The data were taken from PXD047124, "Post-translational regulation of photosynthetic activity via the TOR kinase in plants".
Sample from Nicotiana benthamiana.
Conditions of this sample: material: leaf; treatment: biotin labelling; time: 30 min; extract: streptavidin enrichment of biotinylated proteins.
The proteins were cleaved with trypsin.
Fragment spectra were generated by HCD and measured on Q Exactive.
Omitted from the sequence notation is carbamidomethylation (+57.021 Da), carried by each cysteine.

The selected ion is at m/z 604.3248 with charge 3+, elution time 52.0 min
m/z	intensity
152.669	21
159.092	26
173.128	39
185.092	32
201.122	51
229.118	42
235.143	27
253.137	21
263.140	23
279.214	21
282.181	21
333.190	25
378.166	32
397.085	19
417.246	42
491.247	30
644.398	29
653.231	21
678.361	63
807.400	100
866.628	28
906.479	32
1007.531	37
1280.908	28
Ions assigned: 417.246 = y3, 678.361 = y5, 807.400 = y6, 906.479 = y7, 1007.531 = y8, 229.118 = b2, 491.247 = b4, 201.122 = a2, 235.143 = YV-CO internal, 263.140 = YV internal, 378.166 = DYV internal
Match: LDYVLSLTVENFLER (near certain)
PTMs: none
Molecular formula: C83H131N19O26
Share of listed intensity explained: 59%
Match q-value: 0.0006
Precursor neutral mass: 1809.953 Da
Order taken from the database: L1-D2, Y3-V4, L5-L7, N11-F12, L13-R15